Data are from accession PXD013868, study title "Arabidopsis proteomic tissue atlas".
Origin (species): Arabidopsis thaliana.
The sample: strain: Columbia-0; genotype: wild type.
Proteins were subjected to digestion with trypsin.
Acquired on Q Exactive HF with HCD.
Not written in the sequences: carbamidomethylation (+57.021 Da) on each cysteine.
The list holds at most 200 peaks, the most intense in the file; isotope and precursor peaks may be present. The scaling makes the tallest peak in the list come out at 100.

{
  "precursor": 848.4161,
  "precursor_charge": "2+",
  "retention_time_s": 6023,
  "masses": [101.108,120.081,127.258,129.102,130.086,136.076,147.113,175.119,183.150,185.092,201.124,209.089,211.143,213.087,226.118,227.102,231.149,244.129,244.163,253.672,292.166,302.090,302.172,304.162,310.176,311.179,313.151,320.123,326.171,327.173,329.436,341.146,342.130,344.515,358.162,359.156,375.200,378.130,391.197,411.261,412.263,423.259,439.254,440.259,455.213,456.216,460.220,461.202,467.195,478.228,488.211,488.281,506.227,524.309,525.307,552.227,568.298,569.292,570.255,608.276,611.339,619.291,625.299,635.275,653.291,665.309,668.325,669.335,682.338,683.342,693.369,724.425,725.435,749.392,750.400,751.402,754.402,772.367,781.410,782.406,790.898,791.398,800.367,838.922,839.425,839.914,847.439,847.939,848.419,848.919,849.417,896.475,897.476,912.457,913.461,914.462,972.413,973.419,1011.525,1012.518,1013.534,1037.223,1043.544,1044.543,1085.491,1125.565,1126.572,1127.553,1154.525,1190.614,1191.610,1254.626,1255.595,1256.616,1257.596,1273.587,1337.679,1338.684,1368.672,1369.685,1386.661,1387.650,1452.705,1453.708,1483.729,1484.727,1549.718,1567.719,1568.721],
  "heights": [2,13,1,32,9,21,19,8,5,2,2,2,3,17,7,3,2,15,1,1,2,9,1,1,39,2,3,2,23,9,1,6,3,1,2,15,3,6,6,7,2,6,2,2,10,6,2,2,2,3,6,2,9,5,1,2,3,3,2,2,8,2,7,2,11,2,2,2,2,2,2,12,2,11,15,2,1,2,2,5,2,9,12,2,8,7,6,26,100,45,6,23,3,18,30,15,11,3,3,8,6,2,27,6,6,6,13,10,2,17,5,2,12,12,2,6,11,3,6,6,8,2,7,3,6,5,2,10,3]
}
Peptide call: KDDFFFGDISTLYK [0.99]
Modified residues: none; Calculated monoisotopic mass: 1694.8192 Da; Share of listed intensity explained: 60%; Protein's organism: Arabidopsis thaliana; Observed mass: 1694.818 Da; Order not fixed by the main ion series: G7-D8
Fragment assignments: 101.108 (a_1), 120.081 (imm. F), 129.102 (y_1-18), 130.086 (y_1-17), 136.076 (imm. Y), 147.113 (y_1), 201.124 (internal IS), 226.118 (b_2-18), 227.102 (b_2-17), 244.129 (b_2), 292.166 (y_2-18), 302.172 (internal IST), 310.176 (y_2), 311.179 (y_2 isotope), 320.123 (internal FGD), 341.146 (b_3-18), 342.130 (b_3-17), 359.156 (b_3), 378.130 (internal DDF), 423.259 (y_3), 467.195 (internal FFGD), 478.228 (a_4), 488.211 (b_4-18), 506.227 (b_4), 524.309 (y_4), 525.307 (y_4 isotope), 611.339 (y_5), 625.299 (a_5), 635.275 (b_5-18), 653.291 (b_5), 724.425 (y_6), 725.435 (y_6 isotope), 772.367 (a_6), 800.367 (b_6), 839.425 (p-18^2), 839.914 (p-17^2), 848.419 (p^2), 848.919 (p^2 isotope), 849.417 (p^2 2nd isotope), 896.475 (y_8), 897.476 (y_8 isotope), 972.413 (b_8), 973.419 (b_8 isotope), 1043.544 (y_9), 1044.543 (y_9 isotope), 1085.491 (b_9), 1154.525 (b_10-18), 1190.614 (y_10), 1191.610 (y_10 isotope), 1273.587 (b_11), 1337.679 (y_11), 1338.684 (y_11 isotope), 1386.661 (b_12), 1452.705 (y_12), 1453.708 (y_12 isotope), 1549.718 (b_13), 1567.719 (y_13), 1568.721 (y_13 isotope)
Likely co-fragmented peptide: LPDLENVYGGFIAER [z=2] - 175.119 (y_1), 211.143 (b_2), 304.162 (y_2), 326.171 (b_3), 375.200 (y_3), 439.254 (b_4), 488.281 (y_4), 568.298 (b_5), 682.338 (b_6), 749.392 (y_7), 781.410 (b_7), 912.457 (y_8), 1011.525 (y_9), 1125.565 (y_10)